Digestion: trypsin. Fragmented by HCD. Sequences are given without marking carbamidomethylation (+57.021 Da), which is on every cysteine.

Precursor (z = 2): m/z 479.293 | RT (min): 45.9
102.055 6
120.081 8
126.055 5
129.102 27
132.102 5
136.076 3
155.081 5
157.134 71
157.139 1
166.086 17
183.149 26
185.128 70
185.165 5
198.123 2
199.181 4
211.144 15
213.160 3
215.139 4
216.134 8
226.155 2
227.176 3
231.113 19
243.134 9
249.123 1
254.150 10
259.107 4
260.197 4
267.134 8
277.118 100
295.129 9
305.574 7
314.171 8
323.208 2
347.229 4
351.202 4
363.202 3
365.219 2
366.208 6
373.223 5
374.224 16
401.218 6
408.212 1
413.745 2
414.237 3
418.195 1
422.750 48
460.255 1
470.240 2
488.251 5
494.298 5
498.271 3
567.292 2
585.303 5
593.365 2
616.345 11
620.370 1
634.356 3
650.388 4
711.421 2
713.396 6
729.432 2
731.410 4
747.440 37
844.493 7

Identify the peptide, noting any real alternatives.
IPPGVFSKL (99%)

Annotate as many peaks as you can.
132.10 [y1], 260.20 [y2], 347.23 [y3], 494.30 [y4], 593.37 [y5], 650.39 [y6], 747.44 [y7], 374.22 [y7++], 844.49 [y8], 422.75 [y8++], 211.14 [b2], 365.22 [b4], 413.75 [b8++], 729.43 [y7-H2O], 414.24 [y8-NH3++], 183.15 [a2], 254.15 [int. PGV], 351.20 [int. PPGV], 363.20 [int. FSK], 401.22 [int. PGVF], 488.25 [int. PGVFS], 498.27 [int. PPGVF], 585.30 [int. PPGVFS], 616.35 [int. PGVFSK], 120.08 [F immonium]